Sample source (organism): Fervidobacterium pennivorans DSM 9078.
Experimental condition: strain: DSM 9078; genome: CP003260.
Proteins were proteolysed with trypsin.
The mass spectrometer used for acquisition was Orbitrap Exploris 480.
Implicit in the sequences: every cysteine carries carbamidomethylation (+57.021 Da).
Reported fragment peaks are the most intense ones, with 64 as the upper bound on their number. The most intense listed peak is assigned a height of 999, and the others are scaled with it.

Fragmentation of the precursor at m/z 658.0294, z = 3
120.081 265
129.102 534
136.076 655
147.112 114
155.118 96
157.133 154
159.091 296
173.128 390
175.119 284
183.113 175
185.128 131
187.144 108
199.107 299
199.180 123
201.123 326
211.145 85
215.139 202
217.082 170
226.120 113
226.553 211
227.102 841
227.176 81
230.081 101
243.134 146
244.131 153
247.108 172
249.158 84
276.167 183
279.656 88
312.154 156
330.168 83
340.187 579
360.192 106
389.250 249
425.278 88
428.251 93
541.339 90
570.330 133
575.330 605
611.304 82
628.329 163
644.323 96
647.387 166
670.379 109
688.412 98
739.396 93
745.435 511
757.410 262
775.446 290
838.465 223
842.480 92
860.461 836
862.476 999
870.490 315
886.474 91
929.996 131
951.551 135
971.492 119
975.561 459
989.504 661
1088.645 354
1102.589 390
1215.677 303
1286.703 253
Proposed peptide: LSELDKALLEN(deam)GIWITR (confidence 99%)
PTMs: deamidation on N11 | Monoisotopic mass: 1971.0677 Da | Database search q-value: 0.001 | Protein match: Fibronectin type-III domain-containing protein (Ferpe_1845, H9UEF3) | Location: 78-94 | Organism: Fervidobacterium pennivorans | Observed mass: 1971.066 Da
Fragment ions: 860.461 y7 | 989.504 y8 | 575.330 y4 | 745.435 y6 | 1102.589 y9 | 173.128 a2 | 201.123 b2 | 870.490 b8 | 1215.677 y10 | 159.091 immonium W | 175.119 y1 | 757.410 b7 | 1286.703 y11 | 389.250 y3 | 215.139 internal IT | 276.167 y2 | 183.113 b2-H2O | 217.082 internal SE | 312.154 b3-H2O | 157.133 internal AL-CO | 244.131 internal DK | 243.134 internal EL | 185.128 internal AL | 929.996 y16++ | 199.180 internal LL-CO | 971.492 y8-H2O | 187.144 internal IT-CO | 688.412 y5 | 428.251 internal LDKA | 739.396 b7-H2O | 886.474 y15++ | 279.656 y4-NH3++ | 330.168 b3 | 227.176 internal LL